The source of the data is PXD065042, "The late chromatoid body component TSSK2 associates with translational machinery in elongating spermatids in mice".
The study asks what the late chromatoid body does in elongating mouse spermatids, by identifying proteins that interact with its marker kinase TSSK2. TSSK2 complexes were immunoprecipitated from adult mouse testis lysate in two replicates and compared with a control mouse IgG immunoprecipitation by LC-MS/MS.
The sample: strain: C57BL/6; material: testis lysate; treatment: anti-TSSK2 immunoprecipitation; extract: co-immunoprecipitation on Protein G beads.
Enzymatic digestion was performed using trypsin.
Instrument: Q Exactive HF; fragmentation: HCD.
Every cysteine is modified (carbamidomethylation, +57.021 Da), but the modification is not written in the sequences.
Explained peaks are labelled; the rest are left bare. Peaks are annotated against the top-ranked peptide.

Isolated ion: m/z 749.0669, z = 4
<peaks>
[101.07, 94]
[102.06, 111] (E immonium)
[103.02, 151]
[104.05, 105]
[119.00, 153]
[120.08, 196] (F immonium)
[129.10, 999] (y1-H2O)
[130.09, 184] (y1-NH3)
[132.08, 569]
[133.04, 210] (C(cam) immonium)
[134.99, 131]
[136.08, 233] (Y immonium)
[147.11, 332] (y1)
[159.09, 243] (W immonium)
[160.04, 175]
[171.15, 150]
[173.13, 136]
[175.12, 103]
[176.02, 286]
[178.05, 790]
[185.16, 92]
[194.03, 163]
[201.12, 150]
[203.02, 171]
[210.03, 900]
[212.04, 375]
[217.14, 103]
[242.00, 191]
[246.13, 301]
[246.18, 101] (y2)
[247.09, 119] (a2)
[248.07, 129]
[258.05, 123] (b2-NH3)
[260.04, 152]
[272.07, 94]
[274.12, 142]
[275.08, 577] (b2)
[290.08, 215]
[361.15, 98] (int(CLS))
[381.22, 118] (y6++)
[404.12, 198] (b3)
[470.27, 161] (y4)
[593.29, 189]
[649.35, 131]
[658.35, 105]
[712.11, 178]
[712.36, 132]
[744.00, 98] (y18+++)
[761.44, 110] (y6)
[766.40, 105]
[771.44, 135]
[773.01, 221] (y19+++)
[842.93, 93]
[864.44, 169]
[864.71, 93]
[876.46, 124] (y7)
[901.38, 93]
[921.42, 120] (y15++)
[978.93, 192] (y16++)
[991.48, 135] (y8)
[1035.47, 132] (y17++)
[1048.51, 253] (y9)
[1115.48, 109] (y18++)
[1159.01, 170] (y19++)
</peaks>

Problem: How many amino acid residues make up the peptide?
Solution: Residue count: 24.

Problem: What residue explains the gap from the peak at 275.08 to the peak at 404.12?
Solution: The difference is 129.04, which corresponds to glutamate (E), residue mass 129.04.

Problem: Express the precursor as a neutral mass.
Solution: From (m/z − 1.00728) × 4 we get 2992.238 Da.

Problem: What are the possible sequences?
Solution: NCECLSCIDCGKDFWGDDYKSHVK - near certain

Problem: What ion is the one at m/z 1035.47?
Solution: m/z 1035.47 is labelled y17++, which refers to the last 17 residues (IDCGKDFWGDDYKSHVK), charge 2+.